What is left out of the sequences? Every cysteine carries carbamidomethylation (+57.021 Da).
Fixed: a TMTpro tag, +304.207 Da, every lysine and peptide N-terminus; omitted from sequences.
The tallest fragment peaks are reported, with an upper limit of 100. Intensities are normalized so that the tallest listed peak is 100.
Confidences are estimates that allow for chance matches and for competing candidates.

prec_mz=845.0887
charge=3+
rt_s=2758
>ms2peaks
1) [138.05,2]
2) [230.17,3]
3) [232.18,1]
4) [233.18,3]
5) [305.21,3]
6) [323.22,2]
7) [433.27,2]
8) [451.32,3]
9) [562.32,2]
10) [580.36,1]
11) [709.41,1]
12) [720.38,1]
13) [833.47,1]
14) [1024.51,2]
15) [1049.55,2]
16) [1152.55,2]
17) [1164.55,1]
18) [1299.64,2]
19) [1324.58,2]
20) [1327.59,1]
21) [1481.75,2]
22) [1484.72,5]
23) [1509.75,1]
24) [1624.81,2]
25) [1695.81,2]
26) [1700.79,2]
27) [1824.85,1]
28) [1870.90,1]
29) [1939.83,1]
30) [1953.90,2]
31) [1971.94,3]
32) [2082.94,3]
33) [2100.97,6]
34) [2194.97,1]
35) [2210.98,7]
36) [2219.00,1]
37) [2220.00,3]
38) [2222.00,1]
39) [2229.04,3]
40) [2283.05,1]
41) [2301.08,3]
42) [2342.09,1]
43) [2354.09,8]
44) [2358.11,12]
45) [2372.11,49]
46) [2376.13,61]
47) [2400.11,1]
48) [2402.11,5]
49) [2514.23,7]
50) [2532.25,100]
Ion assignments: none made
Matches: none found
Precursor neutral mass: 2532.244 Da

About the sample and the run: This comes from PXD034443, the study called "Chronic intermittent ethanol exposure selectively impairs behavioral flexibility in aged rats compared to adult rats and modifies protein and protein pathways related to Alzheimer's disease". Taxon: Rattus norvegicus. Conditions of this sample: material: hippocampus; time: aged (70 weeks old at start); tmt mix: ethanol gavage and water gavage rats; fraction: 3. Peptides were generated by digestion with trypsin. Spectrometer: Q Exactive HF.